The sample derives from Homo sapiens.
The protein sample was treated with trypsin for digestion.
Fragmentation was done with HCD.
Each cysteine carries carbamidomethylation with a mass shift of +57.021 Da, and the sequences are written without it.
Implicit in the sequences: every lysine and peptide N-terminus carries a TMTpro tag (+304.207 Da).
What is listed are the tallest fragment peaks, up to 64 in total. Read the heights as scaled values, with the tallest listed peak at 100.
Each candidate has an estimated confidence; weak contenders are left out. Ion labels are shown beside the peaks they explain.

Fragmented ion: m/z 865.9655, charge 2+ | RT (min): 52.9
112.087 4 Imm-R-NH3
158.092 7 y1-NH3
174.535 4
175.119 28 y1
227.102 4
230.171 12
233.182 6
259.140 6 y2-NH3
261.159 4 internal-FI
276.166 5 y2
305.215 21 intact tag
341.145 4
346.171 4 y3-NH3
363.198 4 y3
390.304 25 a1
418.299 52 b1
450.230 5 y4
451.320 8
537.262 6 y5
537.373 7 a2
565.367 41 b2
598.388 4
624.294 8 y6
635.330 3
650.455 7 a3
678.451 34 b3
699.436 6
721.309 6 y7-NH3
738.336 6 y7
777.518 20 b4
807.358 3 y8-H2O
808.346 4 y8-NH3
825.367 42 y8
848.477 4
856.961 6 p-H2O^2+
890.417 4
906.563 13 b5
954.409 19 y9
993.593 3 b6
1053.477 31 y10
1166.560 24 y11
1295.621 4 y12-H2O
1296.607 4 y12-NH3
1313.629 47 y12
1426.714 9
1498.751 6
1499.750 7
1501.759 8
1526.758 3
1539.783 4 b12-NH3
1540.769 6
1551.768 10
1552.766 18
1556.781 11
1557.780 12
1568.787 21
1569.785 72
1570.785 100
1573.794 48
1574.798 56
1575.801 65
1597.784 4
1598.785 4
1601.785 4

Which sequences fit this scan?
LFIVESNSSSSTR, probability 99%

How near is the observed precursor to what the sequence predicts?
Using the theoretical m/z of 865.9658, one obtains an error of -0.4 ppm.